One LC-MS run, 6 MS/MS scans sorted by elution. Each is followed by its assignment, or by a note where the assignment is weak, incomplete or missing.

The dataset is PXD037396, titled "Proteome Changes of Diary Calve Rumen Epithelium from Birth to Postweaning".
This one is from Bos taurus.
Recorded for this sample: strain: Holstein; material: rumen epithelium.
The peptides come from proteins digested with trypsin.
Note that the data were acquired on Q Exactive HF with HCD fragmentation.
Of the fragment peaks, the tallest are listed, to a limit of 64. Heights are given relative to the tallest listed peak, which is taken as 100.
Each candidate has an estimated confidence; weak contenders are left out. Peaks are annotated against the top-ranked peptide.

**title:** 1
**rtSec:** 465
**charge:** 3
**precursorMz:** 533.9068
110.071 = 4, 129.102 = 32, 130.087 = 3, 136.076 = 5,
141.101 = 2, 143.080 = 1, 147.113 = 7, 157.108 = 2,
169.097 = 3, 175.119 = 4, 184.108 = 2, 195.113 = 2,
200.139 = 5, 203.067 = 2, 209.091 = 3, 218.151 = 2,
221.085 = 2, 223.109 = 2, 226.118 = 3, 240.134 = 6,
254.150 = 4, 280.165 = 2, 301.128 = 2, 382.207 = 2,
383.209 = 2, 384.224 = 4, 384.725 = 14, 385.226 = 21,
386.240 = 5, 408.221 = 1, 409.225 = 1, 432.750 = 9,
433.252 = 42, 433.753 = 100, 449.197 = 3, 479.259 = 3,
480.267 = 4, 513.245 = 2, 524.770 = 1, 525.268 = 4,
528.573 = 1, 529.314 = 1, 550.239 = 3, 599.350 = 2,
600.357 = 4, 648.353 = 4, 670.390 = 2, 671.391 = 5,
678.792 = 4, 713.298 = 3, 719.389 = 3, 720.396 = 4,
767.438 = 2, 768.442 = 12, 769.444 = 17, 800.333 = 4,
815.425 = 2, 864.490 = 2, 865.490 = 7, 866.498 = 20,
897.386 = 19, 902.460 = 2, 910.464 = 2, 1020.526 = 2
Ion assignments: 175.119 [y1 +R] | 550.239 [y4 +C[Carbamidomethyl]NT] | 713.298 [y5 +Y] | 800.333 [y6 +S] | 897.386 [y7 +P] | 449.197 [y7++] | 513.245 [y8++ +K] | 678.792 [y11++ +SDE] | 157.108 [y1-H2O] | 226.118 [b2-H2O] | 136.076 [immonium Y]
Candidate: DKSDEKPSYC[Carbamidomethyl]NTR
Conf.: good
Alternative assignments: none close
Error: -0.6 ppm; Explained intensity: 12%; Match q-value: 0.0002; Source protein: Prolow-density lipoprotein receptor-related protein 1 (LRP1, E1BGJ0)
Further peaks fit a co-eluting peptide: AKPPAAAAPAAK (2+), giving 147.113 [y1] | 200.139 [b2] | 218.151 [y2] | 386.240 [y4] | 599.350 [y7] | 670.390 [y8] | 767.438 [y9] | 864.490 [y10]

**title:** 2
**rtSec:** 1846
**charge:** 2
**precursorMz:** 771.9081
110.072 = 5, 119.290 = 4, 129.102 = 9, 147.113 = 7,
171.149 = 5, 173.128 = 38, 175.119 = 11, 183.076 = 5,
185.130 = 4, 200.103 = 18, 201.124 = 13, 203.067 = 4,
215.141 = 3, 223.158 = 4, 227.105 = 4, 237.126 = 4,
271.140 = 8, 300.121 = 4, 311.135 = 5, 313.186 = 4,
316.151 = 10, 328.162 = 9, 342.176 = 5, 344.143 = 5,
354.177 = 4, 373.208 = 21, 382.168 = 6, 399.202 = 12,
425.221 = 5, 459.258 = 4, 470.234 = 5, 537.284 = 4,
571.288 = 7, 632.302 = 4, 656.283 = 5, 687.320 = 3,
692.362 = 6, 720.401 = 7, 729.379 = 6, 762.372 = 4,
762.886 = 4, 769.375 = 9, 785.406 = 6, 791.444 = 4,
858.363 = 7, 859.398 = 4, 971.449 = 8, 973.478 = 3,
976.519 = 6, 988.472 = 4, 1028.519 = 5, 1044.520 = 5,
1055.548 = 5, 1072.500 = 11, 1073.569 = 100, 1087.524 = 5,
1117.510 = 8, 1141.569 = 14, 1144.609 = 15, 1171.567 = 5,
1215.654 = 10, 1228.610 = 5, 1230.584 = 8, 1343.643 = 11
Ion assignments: 175.119 [y1 +R] | 720.401 [y6] | 791.444 [y7 +A] | 976.519 [y10 +GGA] | 1073.569 [y11 +P] | 537.284 [y11++] | 1144.609 [y12 +A] | 1215.654 [y13 +A] | 200.103 [b2 +AQ] | 328.162 [b3 +Q] | 399.202 [b4 +A] | 470.234 [b5 +A] | 1055.548 [y11-H2O] | 183.076 [b2-NH3] | 311.135 [b3-NH3] | 382.168 [b4-NH3] | 215.141 [internal TI] | 271.140 [internal QAA] | 354.177 [internal PGGAA] | 459.258 [internal PTIF]
Candidate: AQQAAPGGAAPTIFSR
Conf.: firm
Alternative assignments: none close
Error: +4.3 ppm; Explained intensity: 44%; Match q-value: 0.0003; Source protein: Adenosine 5'-monophosphoramidase HINT2 (HINT2, Q8SQ21)

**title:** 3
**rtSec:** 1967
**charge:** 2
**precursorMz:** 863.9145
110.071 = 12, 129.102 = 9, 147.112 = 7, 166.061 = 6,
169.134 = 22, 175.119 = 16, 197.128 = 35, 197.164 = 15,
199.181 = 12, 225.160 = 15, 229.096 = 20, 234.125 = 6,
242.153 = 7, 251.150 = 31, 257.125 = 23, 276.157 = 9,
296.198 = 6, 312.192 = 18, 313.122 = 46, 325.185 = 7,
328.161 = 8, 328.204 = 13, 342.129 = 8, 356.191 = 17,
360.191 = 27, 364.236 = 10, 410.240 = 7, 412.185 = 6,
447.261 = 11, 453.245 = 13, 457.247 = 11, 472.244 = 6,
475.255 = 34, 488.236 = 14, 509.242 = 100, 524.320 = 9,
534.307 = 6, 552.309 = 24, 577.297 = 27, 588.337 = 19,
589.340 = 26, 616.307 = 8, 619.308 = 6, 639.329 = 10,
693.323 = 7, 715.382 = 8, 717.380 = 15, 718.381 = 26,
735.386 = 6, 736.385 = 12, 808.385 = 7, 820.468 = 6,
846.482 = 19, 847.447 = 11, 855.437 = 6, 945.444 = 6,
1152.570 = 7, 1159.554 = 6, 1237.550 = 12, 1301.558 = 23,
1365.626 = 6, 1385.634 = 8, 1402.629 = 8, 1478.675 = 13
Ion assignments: 147.112 [y1 +K] | 276.157 [y2 +E] | 488.236 [y4 +PD] | 945.444 [y8] | 1159.554 [y10 +DV] | 1385.634 [y12 +PE] | 693.323 [y12++] | 129.102 [y1-H2O] | 199.181 [a2]
Candidate: LLDPEDVDVDKPDEK
Conf.: tentative
Alternative assignments: LLDPEDVNVDQPDEK as its M+1 isotope (speculative)

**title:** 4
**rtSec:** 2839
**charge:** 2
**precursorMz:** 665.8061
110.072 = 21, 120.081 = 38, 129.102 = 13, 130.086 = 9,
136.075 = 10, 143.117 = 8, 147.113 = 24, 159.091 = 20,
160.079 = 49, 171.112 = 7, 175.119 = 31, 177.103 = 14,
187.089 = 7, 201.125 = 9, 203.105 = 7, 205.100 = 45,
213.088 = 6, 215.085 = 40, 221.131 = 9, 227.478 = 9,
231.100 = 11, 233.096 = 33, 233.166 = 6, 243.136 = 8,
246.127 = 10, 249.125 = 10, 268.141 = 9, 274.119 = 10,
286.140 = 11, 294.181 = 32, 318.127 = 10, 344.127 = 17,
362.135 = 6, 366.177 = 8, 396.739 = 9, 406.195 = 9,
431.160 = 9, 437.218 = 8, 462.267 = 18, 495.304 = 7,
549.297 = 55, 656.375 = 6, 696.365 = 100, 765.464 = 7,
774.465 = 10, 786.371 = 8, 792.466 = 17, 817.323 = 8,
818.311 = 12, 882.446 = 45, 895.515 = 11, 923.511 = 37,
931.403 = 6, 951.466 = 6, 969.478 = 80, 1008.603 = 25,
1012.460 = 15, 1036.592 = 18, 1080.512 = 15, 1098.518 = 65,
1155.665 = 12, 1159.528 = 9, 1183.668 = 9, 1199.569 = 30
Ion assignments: 175.119 [y1 +R] | 462.267 [y4 +SLS] | 549.297 [y5 +S] | 696.365 [y6 +F] | 882.446 [y7 +W] | 969.478 [y8 +S] | 1098.518 [y9 +E] | 1199.569 [y10 +T] | 233.096 [b2 +MT] | 362.135 [b3 +E] | 951.466 [y8-H2O] | 1080.512 [y9-H2O] | 215.085 [b2-H2O] | 344.127 [b3-H2O] | 431.160 [b4-H2O] | 205.100 [a2] | 201.125 [internal SL] | 203.105 [internal TE-CO] | 213.088 [internal TE-H2O] | 231.100 [internal TE] | 274.119 [internal SW] | 318.127 [internal TES] | 120.081 [immonium F] | 159.091 [immonium W]
Candidate: MTESWFSSLSR
Conf.: firm
Alternative assignments: none close
Error: -3.5 ppm; Explained intensity: 58%; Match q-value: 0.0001; Source protein: 26S proteasome non-ATPase regulatory subunit 5 (PSMD5, Q0P5A6)
Further peaks fit a co-eluting peptide: QRPIPLSMIFK (2+), giving 147.113 [y1] | 294.181 [y2] | 495.304 [b4] | 923.511 [b8] | 1036.592 [b9] | 1183.668 [b10]

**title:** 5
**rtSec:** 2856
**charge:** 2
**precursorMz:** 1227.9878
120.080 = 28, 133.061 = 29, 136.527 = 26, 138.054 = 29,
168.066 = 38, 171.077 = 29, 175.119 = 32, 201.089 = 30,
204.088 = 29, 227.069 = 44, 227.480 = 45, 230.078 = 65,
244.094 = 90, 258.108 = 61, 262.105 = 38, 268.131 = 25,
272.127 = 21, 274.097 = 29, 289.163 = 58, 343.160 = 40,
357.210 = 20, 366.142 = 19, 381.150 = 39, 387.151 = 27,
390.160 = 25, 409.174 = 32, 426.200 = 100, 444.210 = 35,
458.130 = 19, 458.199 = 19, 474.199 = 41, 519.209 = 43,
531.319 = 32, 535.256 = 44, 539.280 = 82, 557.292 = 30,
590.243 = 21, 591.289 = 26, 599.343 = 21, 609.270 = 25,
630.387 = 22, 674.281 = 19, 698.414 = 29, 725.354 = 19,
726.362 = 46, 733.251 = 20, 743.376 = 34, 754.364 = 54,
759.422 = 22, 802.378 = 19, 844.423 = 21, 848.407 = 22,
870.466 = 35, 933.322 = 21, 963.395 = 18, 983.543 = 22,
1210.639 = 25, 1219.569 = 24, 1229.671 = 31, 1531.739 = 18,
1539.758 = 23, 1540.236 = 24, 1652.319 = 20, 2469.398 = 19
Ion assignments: 133.061 [y1 +N] | 262.105 [y2 +E] | 390.160 [y4 +GA] | 519.209 [y5 +E] | 590.243 [y6 +A] | 230.078 [b2 +DN] | 343.160 [b3 +L] | 444.210 [b4 +T] | 557.292 [b5 +L] | 743.376 [b6 +W] | 844.423 [b7 +T] | 244.094 [y2-H2O] | 426.200 [b4-H2O] | 539.280 [b5-H2O] | 725.354 [b6-H2O] | 258.108 [internal AGE] | 272.127 [internal AAE] | 387.151 [internal AGEE]
Candidate: DNLTLWTSDSAGEEC[Carbamidomethyl]DAAEGAEN
Conf.: firm
Alternative assignments: none close
Error: -6.3 ppm; Explained intensity: 37%; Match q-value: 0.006

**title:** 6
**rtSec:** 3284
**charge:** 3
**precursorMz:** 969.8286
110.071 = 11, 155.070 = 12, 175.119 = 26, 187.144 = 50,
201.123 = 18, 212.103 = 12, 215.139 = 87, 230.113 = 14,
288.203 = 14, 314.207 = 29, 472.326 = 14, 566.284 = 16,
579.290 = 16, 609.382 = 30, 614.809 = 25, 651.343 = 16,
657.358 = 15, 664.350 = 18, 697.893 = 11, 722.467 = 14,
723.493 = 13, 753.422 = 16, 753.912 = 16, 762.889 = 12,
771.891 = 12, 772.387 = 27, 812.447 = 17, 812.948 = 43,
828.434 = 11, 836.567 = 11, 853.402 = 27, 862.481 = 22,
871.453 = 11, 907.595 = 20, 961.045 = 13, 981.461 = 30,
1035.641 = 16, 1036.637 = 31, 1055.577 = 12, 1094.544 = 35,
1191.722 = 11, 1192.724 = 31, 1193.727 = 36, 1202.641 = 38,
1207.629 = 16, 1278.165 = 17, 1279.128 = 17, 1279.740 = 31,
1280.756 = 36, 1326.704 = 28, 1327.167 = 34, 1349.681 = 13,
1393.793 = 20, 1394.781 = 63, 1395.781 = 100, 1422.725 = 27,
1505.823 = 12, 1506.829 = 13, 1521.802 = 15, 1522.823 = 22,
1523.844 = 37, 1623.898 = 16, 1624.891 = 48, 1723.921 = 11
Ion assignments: 175.119 [y1 +R] | 651.343 [y5] | 853.402 [y7 +SD] | 981.461 [y8 +Q] | 1094.544 [y9 +L] | 1207.629 [y10 +L] | 1422.725 [y12 +SQ] | 1521.802 [y13 +V] | 110.071 [immonium H]
Candidate: SAPPPLAAC[Carbamidomethyl]LAHEAVSQLLQSDLSEFR
Conf.: good
Alternative assignments: none close
Error: +1.5 ppm; Explained intensity: 13%; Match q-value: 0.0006; Source protein: Protein phosphatase 1F (PPM1F, E1BF95)